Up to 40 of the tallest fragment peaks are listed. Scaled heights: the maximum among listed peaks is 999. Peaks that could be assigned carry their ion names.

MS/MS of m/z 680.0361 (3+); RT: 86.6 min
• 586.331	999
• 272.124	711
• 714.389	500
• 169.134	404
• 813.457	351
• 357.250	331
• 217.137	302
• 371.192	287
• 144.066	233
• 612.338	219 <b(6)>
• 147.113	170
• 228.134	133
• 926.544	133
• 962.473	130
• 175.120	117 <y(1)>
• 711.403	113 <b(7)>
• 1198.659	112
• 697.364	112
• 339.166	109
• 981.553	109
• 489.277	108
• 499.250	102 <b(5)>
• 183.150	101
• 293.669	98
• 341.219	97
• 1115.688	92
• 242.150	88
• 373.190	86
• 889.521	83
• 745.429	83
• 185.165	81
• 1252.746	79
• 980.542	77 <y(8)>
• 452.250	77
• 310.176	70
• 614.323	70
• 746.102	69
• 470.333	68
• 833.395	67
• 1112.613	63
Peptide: NTSPVLVTVM(ox)LLFMLGMR (85%)
Elemental formula: C91H156N22O24S3; Theoretical neutral mass: 2037.0825 Da; Precursor error: +1.9 ppm; Source protein: T cell receptor alpha variable 6-4 (Trav6-4, A0A075B6B4); Location: 2-19; Organism: Mus musculus; Neutral mass: 2037.086 Da; Stretches of unproven order: N1-V5, T8-M10, L11-M17
Probably mixed in: LMQITSLHSLNAFLLPIK [z=3] - y(1) (147.113); y(3) (357.250); b(3) (373.190); y(4) (470.333); y(10) (1115.688); y(11) (1252.746)

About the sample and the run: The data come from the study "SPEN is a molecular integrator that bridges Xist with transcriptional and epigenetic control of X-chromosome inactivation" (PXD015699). The sample was taken from Mus musculus. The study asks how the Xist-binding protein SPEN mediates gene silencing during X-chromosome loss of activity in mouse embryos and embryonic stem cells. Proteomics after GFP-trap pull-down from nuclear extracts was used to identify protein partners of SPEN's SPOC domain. Conditions of this sample: material: nuclear extract; extract: GFP-trap immunoprecipitate. Digestion protease: trypsin. MS/MS on Q Exactive HF-X, fragmentation by HCD.